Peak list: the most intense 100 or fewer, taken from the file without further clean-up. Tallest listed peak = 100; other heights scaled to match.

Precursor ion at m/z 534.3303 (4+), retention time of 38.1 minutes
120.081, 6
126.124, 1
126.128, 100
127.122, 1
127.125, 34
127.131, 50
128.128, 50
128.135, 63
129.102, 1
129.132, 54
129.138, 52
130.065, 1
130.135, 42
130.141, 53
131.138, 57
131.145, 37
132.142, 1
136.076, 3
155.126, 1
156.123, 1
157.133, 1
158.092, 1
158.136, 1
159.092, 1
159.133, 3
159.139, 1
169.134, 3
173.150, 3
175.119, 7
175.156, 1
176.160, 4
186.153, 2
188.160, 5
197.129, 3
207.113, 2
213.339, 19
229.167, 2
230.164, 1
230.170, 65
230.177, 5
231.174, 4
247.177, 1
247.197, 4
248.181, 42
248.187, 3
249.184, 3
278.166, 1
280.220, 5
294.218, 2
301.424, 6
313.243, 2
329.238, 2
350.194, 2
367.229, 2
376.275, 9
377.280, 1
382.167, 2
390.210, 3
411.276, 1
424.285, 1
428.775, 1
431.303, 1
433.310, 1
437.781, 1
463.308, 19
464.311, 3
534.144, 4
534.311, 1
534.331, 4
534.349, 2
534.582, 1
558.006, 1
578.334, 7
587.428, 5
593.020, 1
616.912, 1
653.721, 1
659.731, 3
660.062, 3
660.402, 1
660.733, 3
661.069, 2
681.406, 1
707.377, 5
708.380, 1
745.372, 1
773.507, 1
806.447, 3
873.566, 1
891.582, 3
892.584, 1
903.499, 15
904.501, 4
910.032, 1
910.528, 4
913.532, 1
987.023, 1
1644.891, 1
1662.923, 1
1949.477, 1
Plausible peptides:
1. [TMT6plex]-K[TMT6plex]WTK[TMT6plex]PVEDSK[TMT6plex] (prob. 99%)
Modified residues: a TMT 6/10/11-plex tag on the N-terminus, a TMT 6/10/11-plex tag on K1, a TMT 6/10/11-plex tag on K4 and a TMT 6/10/11-plex tag on K10
Source protein: NADH dehydrogenase (Ubiquinone) flavoprotein 3 (Ndufv3, Q91WP8)
Residues whose order the peaks leave open: none
Matched peaks: 376.275 = y1 +K[TMT6plex], 463.308 = y2 +S, 578.334 = y3 +D, 707.377 = y4 +E, 806.447 = y5 +V, 903.499 = y6 +P, 681.406 = y8++ +TK[TMT6plex], 587.428 = b1 +[TMT6plex]-K[TMT6plex], 294.218 = b1++, 773.507 = b2 +W, 437.781 = b3++ +T, 411.276 = b4+++ +K[TMT6plex], 558.006 = b8+++, 428.775 = b3-H2O++, 534.331 = prec++++, 159.092 = imm(W), 230.170 = tag ion, 126.124 = tag reporter, 126.128 = tag reporter, 127.122 = tag reporter, 127.125 = tag reporter, 127.131 = tag reporter, 128.128 = tag reporter, 128.135 = tag reporter, 129.132 = tag reporter, 129.138 = tag reporter, 130.135 = tag reporter, 130.141 = tag reporter, 131.138 = tag reporter, 131.145 = tag reporter, 132.142 = tag reporter 13C, 231.174 = tag ion 13C, 377.280 = y1 13C, 464.311 = y2 13C, 534.582 = prec++++ 13C, 708.380 = y4 13C, 904.501 = y6 13C

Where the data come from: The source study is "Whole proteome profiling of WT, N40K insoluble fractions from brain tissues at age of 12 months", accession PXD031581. Source organism: Mus musculus. Insoluble proteome of hippocampus from 12-month-old wild-type and N40K transgenic mice (splicing-related Alzheimer's disease model) was profiled to find protein changes in insoluble fractions. Samples were TMT-multiplexed and fractionated by basic pH reverse-phase chromatography before LC-MS/MS. Conditions of this sample: run type: fraction series; material: hippocampus; time: 12 months of age; extract: RIPA-insoluble fraction (8 M urea, 2% SDS); tmt mix: wild type and N40K transgenic; fraction: 33. Digest: trypsin. Spectra were recorded on Q Exactive HF using HCD fragmentation.